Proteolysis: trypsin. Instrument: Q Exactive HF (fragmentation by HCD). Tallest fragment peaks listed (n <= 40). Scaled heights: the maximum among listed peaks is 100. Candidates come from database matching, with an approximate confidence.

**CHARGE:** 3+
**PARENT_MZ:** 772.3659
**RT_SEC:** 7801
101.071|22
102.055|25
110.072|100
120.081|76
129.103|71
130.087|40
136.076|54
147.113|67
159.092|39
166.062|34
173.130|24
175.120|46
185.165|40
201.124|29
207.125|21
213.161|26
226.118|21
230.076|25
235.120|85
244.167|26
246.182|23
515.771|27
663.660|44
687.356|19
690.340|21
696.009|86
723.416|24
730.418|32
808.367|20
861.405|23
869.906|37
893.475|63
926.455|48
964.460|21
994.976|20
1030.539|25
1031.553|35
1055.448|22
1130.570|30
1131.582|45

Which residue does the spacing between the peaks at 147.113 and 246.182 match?
A residue mass of 99.068, that of valine (V), matches the observed gap of 99.069.

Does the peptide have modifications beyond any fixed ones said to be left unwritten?
No.

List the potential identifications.
NDPHLCDFIETHYLNEQVK [0.99]

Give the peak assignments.
147.113 (y1), 246.182 (y2), 730.418 (y6), 893.475 (y7), 1030.539 (y8), 515.771 (y8^2), 1131.582 (y9), 687.356 (y11^2), 869.906 (y14^2), 926.455 (y15^2), 994.976 (y16^2), 663.660 (y16^3), 696.009 (y17^3), 230.076 (b2), 1055.448 (b9), 129.103 (y1-H2O), 130.087 (y1-NH3), 861.405 (y14-NH3^2), 207.125 (internal PH-CO), 235.120 (internal PH), 101.071 (imm Q), 102.055 (imm E), 110.072 (imm H), 120.081 (imm F), 136.076 (imm Y)